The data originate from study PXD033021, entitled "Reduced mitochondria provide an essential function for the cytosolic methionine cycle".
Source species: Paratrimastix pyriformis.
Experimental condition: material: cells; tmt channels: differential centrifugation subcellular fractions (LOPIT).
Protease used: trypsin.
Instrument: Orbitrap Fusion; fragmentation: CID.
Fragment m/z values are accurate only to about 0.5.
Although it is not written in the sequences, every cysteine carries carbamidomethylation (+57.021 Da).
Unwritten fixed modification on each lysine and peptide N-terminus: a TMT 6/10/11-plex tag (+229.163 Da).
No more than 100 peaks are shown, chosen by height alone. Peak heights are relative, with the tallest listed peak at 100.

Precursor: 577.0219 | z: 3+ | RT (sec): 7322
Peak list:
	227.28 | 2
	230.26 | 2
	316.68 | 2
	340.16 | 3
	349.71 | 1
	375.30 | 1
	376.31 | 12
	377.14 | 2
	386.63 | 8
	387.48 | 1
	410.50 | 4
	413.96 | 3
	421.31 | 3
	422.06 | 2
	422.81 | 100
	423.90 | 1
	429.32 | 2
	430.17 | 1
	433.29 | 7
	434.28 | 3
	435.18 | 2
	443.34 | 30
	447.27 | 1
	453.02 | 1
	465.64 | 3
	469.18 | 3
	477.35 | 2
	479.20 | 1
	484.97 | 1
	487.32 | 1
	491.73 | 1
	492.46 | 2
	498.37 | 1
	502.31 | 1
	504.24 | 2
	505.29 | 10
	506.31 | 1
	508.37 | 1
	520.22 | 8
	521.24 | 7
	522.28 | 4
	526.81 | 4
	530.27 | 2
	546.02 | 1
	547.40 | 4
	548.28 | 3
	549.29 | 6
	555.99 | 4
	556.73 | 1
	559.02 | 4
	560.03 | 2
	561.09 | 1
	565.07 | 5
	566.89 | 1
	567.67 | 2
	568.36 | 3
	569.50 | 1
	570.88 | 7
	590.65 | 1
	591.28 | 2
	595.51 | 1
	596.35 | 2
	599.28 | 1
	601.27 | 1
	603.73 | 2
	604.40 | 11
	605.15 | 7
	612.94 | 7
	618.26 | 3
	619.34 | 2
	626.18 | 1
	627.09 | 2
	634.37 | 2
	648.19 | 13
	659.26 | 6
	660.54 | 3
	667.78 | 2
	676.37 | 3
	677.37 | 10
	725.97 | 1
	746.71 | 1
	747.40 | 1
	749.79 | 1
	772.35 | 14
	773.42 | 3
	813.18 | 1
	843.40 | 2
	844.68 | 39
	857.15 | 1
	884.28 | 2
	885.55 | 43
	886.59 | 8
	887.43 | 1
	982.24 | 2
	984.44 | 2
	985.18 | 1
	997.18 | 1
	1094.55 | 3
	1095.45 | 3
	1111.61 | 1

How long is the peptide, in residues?
11 amino acid residues.

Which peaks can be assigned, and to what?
{"376.31": "y1+", "505.29": "y2+", "618.26": "y3+", "844.68": "y5+", "422.81": "y5++", "659.26": "b4+", "772.35": "b5+", "386.63": "b5++", "885.55": "b6+", "443.34": "b6++", "612.94": "b9++", "677.37": "b10++", "377.14": "y1+ 13C", "506.31": "y2+ 13C", "773.42": "b5+ 13C", "886.59": "b6+ 13C"}

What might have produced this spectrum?
ISTQLIPELEK, probability 0.99

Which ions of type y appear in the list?
y1, y2, y3 and y5.

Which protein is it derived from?
40S ribosomal protein S7 (PAPYR_4824, A0ABQ8UJ93), residues 76 to 86.